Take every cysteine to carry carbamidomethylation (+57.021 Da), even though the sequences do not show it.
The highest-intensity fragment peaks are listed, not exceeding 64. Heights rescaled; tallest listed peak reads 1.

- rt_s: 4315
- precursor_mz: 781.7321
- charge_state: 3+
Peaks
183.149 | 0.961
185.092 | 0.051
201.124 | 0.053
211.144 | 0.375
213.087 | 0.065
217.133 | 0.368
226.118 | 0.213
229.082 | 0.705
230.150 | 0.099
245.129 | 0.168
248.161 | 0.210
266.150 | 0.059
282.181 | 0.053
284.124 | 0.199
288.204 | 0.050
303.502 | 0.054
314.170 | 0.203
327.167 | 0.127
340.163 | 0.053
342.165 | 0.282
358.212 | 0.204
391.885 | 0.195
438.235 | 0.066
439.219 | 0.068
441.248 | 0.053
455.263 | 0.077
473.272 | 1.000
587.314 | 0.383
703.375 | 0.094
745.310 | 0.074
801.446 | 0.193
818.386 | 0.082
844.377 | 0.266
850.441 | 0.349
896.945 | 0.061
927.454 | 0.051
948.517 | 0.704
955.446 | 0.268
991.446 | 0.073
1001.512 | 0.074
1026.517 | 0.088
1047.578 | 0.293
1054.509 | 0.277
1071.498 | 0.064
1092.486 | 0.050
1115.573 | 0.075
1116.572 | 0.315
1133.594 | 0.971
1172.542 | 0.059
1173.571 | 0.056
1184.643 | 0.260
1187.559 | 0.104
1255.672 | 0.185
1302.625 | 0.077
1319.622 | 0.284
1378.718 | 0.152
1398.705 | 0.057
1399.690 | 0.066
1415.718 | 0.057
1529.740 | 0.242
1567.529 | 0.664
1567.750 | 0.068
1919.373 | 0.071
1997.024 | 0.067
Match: [+42.0106]-GELPIFTCQAHVFTINPQTK (99%)
Modifications: acetylation on the N-terminus | Chemical formula: C106H163N27O31S | Calculated mass: 2342.1729 Da | Precursor mass error: +0.7 ppm | Intensity explained: 39% | Species: Schistosoma mansoni | Observed mass: 2342.174 Da | Residues whose order the peaks leave open: G1-E2, I5-Q9, T14-I15, P17-Q18, T19-K20
Explained peaks: y2 at 248.161 | y4 at 473.272 | y5 at 587.314 | y7 at 801.446 | y8 at 948.517 | y9 at 1047.578 | y10 at 1184.643 | y11 at 1255.672 | y17++ at 1001.512 | b2 at 229.082 | b3 at 342.165 | b4 at 439.219 | y2-H2O at 230.150 | y3-H2O at 358.212 | y4-H2O at 455.263 | b16-NH3++ at 927.454 | a3 at 314.170 | internal PQT at 327.167 | internal NPQ at 340.163

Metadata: The specimen is from Schistosoma mansoni. Sample details: material: esophageal fragment; time: adult, 45 days after mouse infection. Peptides were generated by digestion with trypsin.